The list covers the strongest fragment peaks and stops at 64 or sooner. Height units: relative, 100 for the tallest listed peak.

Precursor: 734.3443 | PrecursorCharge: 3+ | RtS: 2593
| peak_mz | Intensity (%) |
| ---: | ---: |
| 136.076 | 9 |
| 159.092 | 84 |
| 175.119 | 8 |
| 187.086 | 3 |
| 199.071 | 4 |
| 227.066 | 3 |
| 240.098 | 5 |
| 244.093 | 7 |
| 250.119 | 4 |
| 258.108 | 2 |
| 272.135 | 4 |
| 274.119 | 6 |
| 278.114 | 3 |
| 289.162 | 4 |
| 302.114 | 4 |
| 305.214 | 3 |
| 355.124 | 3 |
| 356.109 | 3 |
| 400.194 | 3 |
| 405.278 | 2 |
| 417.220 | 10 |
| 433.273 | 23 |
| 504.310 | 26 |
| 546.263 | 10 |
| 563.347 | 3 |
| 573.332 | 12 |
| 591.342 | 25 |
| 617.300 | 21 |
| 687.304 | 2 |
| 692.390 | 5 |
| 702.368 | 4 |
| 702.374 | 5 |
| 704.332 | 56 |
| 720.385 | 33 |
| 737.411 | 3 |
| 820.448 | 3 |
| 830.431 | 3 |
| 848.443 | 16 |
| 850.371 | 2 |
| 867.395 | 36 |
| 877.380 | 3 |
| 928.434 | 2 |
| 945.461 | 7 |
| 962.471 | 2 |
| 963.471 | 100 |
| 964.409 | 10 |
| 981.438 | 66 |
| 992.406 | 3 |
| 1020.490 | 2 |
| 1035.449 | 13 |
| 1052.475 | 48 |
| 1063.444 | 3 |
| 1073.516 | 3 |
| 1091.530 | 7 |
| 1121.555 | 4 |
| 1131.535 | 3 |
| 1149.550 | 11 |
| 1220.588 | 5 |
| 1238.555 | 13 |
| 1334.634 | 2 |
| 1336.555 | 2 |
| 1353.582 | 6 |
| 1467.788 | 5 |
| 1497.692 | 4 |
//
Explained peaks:
mz,ion
136.076,immonium Y
159.092,immonium W
175.119,y1
240.098,EQ-H2O internal
244.093,QN[+0.9840] internal
250.119,NY-CO internal
258.108,EQ internal
272.135,y2-NH3
274.119,N[+0.9840]W-CO internal
278.114,NY internal
289.162,y2
302.114,N[+0.9840]W internal
305.214,cleaved tag
400.194,y3-NH3
405.278,a1
417.220,y3
433.273,b1
504.310,b2
546.263,y4
563.347,a3
573.332,b3-H2O
591.342,b3
617.300,y5
687.304,y6-NH3
692.390,a4
702.374,b4-H2O
704.332,y6
720.385,b4
820.448,a5
830.431,b5-H2O
848.443,b5
850.371,y7-NH3
867.395,y7
945.461,b6-H2O
963.471,b6
964.409,y8-NH3
981.438,y8
1035.449,y9-NH3
1052.475,y9
1121.555,a7
1131.535,b7-H2O
1149.550,b7
1220.588,b8
1238.555,y10
1334.634,b9
1336.555,y11-NH3
1353.582,y11
1497.692,b10
Peptide: [+304.2071]-QASEQN[+0.9840]WANYSAEQNR [confident]
Calculated monoisotopic mass: 2200.0106 Da
Precursor mass error: +0.2 ppm
Share of listed intensity explained: 93%
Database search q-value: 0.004
Protein match: Gap junction alpha-1 protein (Gja1, P08050)
Position in protein: 304-319
Order not fixed by the main ion series: none

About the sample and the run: The sample originates from Rattus norvegicus. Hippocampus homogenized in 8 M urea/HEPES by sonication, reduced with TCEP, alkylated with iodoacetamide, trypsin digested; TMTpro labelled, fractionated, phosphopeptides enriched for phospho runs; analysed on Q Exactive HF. Recorded for this sample: material: hippocampus; time: aged (70 weeks old at start); tmt mix: ethanol gavage and water gavage rats; fraction: 9. The proteins had been digested by trypsin. MS instrument: Q Exactive HF.